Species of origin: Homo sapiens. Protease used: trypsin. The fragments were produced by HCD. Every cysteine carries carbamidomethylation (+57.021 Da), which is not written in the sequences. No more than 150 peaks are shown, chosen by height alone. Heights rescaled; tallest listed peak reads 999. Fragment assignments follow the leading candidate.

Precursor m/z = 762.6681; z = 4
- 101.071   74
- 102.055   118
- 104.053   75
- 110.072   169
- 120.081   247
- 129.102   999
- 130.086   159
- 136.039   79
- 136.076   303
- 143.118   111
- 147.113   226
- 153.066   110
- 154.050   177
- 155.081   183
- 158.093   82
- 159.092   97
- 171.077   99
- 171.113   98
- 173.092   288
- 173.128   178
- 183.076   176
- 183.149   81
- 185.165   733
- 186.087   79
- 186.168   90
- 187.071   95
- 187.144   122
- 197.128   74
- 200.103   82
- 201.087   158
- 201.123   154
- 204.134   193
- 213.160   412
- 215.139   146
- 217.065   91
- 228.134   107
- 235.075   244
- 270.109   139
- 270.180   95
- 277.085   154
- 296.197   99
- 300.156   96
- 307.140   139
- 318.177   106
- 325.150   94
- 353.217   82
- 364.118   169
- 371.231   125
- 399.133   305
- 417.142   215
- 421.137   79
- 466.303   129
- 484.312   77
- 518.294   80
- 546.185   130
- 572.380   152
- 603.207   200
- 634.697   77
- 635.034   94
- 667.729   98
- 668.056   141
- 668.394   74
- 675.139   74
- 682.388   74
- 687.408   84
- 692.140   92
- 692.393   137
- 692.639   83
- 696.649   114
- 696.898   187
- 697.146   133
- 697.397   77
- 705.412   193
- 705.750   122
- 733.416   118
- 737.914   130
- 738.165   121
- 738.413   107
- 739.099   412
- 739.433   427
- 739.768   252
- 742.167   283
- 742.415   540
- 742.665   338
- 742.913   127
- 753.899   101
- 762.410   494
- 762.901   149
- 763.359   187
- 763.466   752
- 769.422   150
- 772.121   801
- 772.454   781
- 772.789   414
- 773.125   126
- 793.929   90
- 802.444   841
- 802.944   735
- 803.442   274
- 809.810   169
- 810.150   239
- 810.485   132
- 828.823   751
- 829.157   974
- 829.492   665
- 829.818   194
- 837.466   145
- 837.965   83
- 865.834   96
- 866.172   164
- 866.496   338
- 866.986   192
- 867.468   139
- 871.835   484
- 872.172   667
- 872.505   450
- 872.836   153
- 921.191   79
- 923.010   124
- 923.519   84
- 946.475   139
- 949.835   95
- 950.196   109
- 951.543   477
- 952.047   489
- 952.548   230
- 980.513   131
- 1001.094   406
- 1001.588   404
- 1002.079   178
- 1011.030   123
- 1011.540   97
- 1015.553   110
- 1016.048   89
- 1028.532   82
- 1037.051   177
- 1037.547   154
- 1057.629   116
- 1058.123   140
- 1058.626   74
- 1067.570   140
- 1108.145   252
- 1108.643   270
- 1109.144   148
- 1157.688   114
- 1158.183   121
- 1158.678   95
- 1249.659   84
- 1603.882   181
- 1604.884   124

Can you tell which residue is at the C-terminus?
Lysine (K)

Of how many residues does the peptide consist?
29 residues in total.

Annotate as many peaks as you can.
102.055 = a1, 104.053 = imm M, 129.102 = y1-H2O, 130.086 = y1-NH3, 136.076 = imm Y, 143.118 = internal GI-CO, 147.113 = y1, 171.113 = internal GI, 173.092 = a2, 173.128 = internal VT-CO, 183.076 = b2-H2O, 185.165 = internal IV-CO, 186.168 = internal IV-CO M+1, 187.071 = internal EG, 187.144 = internal TI-CO, 197.128 = internal TI-H2O, 201.087 = b2, 201.123 = internal VT, 204.134 = y2, 213.160 = internal IV, 215.139 = internal TI, 217.065 = internal SM(ox)-H2O, 228.134 = internal LN, 235.075 = internal SM(ox), 270.109 = b3-H2O, 270.180 = internal GIV, 277.085 = internal M(ox)E, 300.156 = internal EGI, 318.177 = y3, 364.118 = internal SM(ox)E, 371.231 = internal GIVT, 417.142 = b4-H2O, 421.137 = internal SM(ox)EG, 546.185 = b5-H2O, 603.207 = b6-H2O, 634.697 = y18+++, 635.034 = y18+++ M+1, 705.412 = y20+++, 705.750 = y20+++ M+1, 739.099 = y21+++, 739.433 = y21+++ M+1, 739.768 = y21+++ M+2, 772.121 = y22+++, 772.454 = y22+++ M+1, 772.789 = y22+++ M+2, 773.125 = y22+++ M+3, 793.929 = y15-NH3++, 802.444 = y15++, 802.944 = y15++ M+1, 803.442 = y15++ M+2, 809.810 = y23+++, 810.150 = y23+++ M+1, 810.485 = y23+++ M+2, 828.823 = y24+++, 829.157 = y24+++ M+1, 829.492 = y24+++ M+2, 866.496 = y16++, 871.835 = y25+++, 872.172 = y25+++ M+1, 872.505 = y25+++ M+2, 872.836 = y25+++ M+3, 951.543 = y18++, 952.047 = y18++ M+1, 952.548 = y18++ M+2, 1057.629 = y20++, 1058.123 = y20++ M+1, 1058.626 = y20++ M+2, 1108.145 = y21++, 1108.643 = y21++ M+1, 1109.144 = y21++ M+2, 1157.688 = y22++, 1158.183 = y22++ M+1, 1158.678 = y22++ M+2, 1603.882 = y15, 1604.884 = y15 M+1

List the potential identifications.
EASM(ox)EGIVTIVGLKPETTYAVRLAALNGK
Estimated confidence: very high
Alternative assignments: none close

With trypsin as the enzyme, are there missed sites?
Missed sites: 1, after R22.